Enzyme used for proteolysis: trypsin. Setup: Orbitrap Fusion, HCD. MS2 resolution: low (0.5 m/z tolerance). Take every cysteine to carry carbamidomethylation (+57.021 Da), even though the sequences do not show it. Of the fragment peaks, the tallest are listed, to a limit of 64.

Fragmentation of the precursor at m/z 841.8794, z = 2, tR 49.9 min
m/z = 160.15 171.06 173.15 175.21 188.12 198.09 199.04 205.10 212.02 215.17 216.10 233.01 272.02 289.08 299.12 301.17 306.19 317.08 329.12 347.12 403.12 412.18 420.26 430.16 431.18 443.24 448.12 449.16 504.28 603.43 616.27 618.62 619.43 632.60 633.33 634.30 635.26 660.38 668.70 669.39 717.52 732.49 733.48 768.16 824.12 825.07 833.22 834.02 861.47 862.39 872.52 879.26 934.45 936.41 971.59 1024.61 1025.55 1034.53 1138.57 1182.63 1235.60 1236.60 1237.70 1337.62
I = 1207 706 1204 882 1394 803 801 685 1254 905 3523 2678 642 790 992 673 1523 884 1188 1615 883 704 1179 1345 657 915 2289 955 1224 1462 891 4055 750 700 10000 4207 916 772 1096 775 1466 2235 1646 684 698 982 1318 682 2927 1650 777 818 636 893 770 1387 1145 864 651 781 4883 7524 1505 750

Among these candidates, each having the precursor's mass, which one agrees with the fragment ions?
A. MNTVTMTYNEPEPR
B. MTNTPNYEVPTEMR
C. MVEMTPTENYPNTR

The answer is B, MTNTPNYEVPTEMR. The counts of b and y ions that match are 6 for A, 14 for B and 1 for C.

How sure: secure
Peaks accounted for:
175.21 → y1
205.10 → a2
215.17 → b2-H2O
233.01 → b2
289.08 → y2-NH3
306.19 → y2
329.12 → b3-H2O
347.12 → b3
420.26 → a4
430.16 → b4-H2O
448.12 → b4
449.16 → b4 13C
616.27 → y5-NH3
618.62 → y10 2+
633.33 → y5
634.30 → y5 13C
732.49 → y6
833.22 → p-H2O 2+
861.47 → y7
862.39 → y7 13C
934.45 → b8-NH3
1024.61 → y8
1025.55 → y8 13C
1138.57 → y9
1235.60 → y10